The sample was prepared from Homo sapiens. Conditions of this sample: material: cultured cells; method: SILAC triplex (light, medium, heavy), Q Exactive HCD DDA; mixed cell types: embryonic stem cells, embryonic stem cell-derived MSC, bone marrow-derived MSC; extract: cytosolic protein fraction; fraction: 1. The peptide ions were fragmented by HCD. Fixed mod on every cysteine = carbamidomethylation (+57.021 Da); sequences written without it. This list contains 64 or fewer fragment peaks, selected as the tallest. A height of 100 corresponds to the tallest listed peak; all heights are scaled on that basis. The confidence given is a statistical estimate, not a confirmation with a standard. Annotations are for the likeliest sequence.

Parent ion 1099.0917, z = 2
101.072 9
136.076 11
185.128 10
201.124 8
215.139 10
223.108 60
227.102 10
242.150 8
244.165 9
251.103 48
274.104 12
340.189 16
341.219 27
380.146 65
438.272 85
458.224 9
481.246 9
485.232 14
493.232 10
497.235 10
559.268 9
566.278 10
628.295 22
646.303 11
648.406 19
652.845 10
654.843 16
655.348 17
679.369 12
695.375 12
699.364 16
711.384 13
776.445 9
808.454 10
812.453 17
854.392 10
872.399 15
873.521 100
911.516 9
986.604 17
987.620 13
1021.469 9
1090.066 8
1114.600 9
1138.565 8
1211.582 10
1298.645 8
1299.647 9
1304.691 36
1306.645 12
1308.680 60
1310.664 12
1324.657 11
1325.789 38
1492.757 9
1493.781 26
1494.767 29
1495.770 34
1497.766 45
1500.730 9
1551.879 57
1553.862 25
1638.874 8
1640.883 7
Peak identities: 185.128 (b_2); 244.165 (y_2); 274.104 (int. TGD); 340.189 (int. PEL); 341.219 (y_3); 438.272 (y_4); 458.224 (b_5); 559.268 (b_6); 566.278 (int. PEPEL); 628.295 (b_7-H2O); 646.303 (b_7); 648.406 (y_6); 679.369 (int. PEPELL); 776.445 (y_15²⁺); 854.392 (b_9-H2O); 872.399 (b_9); 873.521 (y_9); 986.604 (y_10); 1211.582 (b_12); 1306.645 (b_13-H2O); 1324.657 (b_13); 1325.789 (y_13); 1551.879 (y_15)
Call: LATGDTSPEPELLPGAPLPPPK (0.99)
Calculated monoisotopic mass: 2196.1678 Da
Share of listed intensity explained: 41%
Bonds covered: 11 of 21
Protein match: Eukaryotic translation initiation factor 3 subunit G (EIF3G, O75821)
Position in protein: 36-57
Residues the ladder does not order: L1-A2, T3-D5, P8-E9, P10-L12, P14-A16, P17-L18, P21-K22